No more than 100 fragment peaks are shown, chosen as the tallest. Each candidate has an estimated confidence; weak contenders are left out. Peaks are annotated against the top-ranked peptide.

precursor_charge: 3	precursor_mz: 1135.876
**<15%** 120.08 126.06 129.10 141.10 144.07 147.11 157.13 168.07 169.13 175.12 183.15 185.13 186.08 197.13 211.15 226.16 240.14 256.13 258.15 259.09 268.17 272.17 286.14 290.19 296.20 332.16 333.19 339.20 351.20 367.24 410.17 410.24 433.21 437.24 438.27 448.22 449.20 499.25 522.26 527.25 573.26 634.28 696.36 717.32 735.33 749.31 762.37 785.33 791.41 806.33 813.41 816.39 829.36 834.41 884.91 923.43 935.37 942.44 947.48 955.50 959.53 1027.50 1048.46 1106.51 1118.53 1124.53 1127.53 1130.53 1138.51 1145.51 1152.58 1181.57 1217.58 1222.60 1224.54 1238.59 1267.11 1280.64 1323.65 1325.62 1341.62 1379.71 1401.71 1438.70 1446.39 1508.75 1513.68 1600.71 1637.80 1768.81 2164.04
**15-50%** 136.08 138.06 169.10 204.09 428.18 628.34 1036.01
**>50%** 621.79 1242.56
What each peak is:
141.10	int. PA-CO
169.10	int. PA
169.13	int. VP-CO
175.12	y1
183.15	int. PI-CO
197.13	int. VP
211.15	int. PI
256.13	int. PAS
259.09	int. EE
286.14	int. GID
333.19	y3
339.20	int. PIQ
428.18	int. PASGD
437.24	int. PPLE
438.27	int. PIQV
448.22	y4
527.25	int. PASGDV
573.26	y11^2
621.79	y12^2
634.28	y6
696.36	int. PIQVEE
749.31	y7
806.33	y8
813.41	b8
884.91	y18^2
935.37	y9
942.44	b9
1048.46	y10
1145.51	y11
1152.58	b11
1224.54	y12-H2O
1242.56	y12
1280.64	b12
1341.62	y13
1379.71	b13
1508.75	b14
1513.68	y15
1600.71	y16
1637.80	b15
1768.81	y18
2164.04	b21
Peptide matches:
1. LGLGIDEDEPIQVEEPASGDVPPLEGDADDASR 99%
Mods: none
Calculated mass: 3404.5743 Da
Intensity explained: 56%
From protein: Heat shock protein 83 (Hsp83, Q9BLC5)
Species: Bombyx mori
Neutral mass: 3404.606 Da
Order not shown by the fragments: L1-D8, P10-I11, P16-A17, G19-D20, A28-D29, A31-S32

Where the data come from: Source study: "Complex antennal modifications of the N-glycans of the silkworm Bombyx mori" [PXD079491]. organism=Bombyx mori. Sample conditions: extract: HILIC glycopeptide enrichment, trypsin in-solution digest. Proteins were proteolysed with trypsin. Fragmentation: HCD; instrument: Q Exactive HF.